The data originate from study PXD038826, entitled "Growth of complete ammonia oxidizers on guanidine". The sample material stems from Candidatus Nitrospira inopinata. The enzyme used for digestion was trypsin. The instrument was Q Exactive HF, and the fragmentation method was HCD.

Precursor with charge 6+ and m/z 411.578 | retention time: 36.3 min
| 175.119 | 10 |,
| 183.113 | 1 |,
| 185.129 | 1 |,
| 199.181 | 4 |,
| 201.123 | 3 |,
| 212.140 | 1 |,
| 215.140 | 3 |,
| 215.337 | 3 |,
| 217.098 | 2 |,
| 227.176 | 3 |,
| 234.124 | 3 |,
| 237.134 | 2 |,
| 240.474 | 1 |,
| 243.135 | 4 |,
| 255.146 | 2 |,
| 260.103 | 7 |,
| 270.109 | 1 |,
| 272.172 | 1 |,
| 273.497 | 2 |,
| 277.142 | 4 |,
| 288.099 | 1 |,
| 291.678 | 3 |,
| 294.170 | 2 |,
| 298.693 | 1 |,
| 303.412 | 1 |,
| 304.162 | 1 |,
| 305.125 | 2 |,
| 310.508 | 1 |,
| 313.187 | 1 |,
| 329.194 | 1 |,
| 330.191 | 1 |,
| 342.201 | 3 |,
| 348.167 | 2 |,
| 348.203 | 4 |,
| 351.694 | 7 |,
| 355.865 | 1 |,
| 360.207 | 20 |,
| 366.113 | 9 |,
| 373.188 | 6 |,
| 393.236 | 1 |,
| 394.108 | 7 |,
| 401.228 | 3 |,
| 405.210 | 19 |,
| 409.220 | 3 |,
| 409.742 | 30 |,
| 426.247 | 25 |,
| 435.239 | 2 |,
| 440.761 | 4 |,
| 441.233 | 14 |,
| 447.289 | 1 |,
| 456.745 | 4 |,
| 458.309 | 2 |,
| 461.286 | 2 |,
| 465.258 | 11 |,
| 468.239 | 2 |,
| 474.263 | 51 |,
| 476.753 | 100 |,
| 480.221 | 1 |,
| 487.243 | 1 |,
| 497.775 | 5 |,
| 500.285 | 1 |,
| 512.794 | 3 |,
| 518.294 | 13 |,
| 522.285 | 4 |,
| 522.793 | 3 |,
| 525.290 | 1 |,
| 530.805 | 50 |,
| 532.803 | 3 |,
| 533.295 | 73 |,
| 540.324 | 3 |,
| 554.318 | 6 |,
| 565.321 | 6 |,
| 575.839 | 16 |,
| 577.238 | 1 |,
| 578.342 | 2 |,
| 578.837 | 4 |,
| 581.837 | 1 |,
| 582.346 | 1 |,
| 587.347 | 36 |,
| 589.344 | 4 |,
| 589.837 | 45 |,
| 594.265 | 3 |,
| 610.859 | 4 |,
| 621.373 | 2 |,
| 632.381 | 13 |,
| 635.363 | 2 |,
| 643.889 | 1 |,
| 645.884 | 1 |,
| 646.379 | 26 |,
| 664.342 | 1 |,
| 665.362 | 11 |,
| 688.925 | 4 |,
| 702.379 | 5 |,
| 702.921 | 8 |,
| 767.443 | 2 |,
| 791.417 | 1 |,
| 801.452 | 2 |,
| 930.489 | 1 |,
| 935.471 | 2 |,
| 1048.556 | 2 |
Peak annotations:
175.119: y(1)
272.172: y(2)
329.194: y(3)
426.247: y(4)
582.346: y(5)
291.678: y(5)++
360.207: y(6)++
240.474: y(6)+++
409.742: y(7)++
273.497: y(7)+++
474.263: y(8)++
530.805: y(9)++
587.347: y(10)++
643.889: y(11)++
185.129: b(2)
533.295: b(10)++
355.865: b(10)+++
589.837: b(11)++
646.379: b(12)++
702.921: b(13)++
255.146: y(2)-NH3
409.220: y(4)-NH3
565.321: y(5)-NH3
702.379: y(6)-NH3
351.694: y(6)-NH3++
801.452: y(7)-NH3
401.228: y(7)-NH3++
930.489: y(8)-NH3
465.258: y(8)-H2O++
578.342: y(10)-H2O++
578.837: y(10)-NH3++
1048.556: b(10)-NH3
199.181: int II-CO
215.140: int LE-CO
227.176: int II
237.134: int VH
243.135: int LE
270.109: int PGD
294.170: int HR
342.201: int DII
393.236: int VHR
Possible peptides:
1. IAADRLRPGDIILLEVHRPGPR | high
Modifications: none
Share of listed intensity explained: 59%
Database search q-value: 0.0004
Taxon: Candidatus Nitrospira
Measured neutral mass: 2463.424 Da